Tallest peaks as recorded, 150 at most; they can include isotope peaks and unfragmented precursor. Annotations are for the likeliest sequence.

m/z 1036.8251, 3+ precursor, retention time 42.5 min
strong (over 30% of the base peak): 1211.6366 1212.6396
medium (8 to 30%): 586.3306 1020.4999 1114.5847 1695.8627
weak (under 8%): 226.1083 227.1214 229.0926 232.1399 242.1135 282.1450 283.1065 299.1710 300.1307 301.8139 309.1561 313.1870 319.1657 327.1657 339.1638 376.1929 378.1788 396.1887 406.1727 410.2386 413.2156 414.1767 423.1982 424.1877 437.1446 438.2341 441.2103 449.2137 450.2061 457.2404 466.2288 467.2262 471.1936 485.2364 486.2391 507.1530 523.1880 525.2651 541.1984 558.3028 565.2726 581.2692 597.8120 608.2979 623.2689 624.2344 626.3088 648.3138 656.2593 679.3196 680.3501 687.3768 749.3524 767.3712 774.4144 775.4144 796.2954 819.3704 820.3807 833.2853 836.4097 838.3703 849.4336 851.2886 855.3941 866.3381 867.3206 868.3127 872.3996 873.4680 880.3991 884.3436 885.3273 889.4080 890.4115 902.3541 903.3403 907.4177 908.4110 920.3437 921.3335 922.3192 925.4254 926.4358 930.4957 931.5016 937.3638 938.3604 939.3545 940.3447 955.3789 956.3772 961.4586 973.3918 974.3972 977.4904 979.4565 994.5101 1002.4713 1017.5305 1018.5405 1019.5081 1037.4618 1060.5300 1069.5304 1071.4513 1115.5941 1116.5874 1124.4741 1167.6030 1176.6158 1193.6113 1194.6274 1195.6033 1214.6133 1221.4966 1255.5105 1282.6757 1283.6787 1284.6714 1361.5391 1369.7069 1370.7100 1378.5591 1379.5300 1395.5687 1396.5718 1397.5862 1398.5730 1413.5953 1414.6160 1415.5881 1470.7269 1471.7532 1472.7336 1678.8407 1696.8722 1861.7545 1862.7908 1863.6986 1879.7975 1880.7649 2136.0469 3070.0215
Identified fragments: y2+ at 232.1399 | y4+ at 376.1929 | y6+ at 586.3306 | y7+ at 687.3768 | y8+ at 774.4144 | y9+ at 873.4680 | y10+ at 930.4957 | y11+ at 1017.5305 | y12+ at 1114.5847 | y13+ at 1211.6366 | y14+ at 1282.6757 | y15+ at 1369.7069 | y18+ at 1695.8627 | y23+ at 2136.0469 | b2+ at 229.0926 | b3+ at 300.1307 | b4+ at 414.1767 | b5+ at 471.1936 | b10+ at 902.3541 | b11+ at 973.3918 | b16+ at 1413.5953 | y10-NH3++ at 457.2404 | y13-H2O+ at 1193.6113 | y13-NH3++ at 597.8120 | y18-NH3+ at 1678.8407 | b3-NH3+ at 283.1065 | b6-NH3+ at 541.1984 | b10-H2O+ at 884.3436 | b10-NH3+ at 885.3273 | b11-H2O+ at 955.3789 | b11-NH3+ at 956.3772 | b16-NH3+ at 1396.5718 | b21-H2O+ at 1879.7975 | int. PSG at 242.1135 | int. PPS at 282.1450 | int. TPQ-H2O at 309.1561 | int. TPQ at 327.1657 | int. PPSG at 339.1638 | int. PPSGV at 438.2341 | int. PANGT at 441.2103 | int. PQTSA at 485.2364 | int. PPSGVS at 525.2651 | int. PQTSA 13C at 486.2391 | y8+ 13C at 775.4144 | y10+ 13C at 931.5016 | b11+ 13C at 974.3972 | y11+ 13C at 1018.5405 | y12+ 13C at 1115.5941 | y13+ 13C at 1212.6396 | y14+ 13C at 1283.6787 | y14+ 13C2 at 1284.6714 | y15+ 13C at 1370.7100 | b16-NH3+ 13C at 1397.5862 | y18+ 13C at 1696.8722
Candidate: NNANGSTN(+0.98)GAAPANGTPQTSAPPSGVSTPIGSGR (prob. 40%) or NNAN(+0.98)GSTNGAAPANGTPQTSAPPSGVSTPIGSGR (prob. 40%)
Neutral mass: 3107.453 Da

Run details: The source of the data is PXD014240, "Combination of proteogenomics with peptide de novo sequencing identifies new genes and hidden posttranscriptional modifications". Biological source: Sordaria macrospora. Proteogenomics study refining the genome annotation of the model fungus Sordaria macrospora by combining database searches, six-frame translation and de novo peptide sequencing. Wild-type mycelium was grown in different media (BMM, CM, SWG) and for different times (2 to 7 days) to cover developmental and physiological states, including detection of A-to-I RNA editing events. Recorded for this sample: strain: R19027 (wild type); genotype: wild type; genome: PRJNA391581; material: mycelium; time: 7 days; medium: BMM liquid medium; method: trypsin digestion, pH 8. enzyme=trypsin.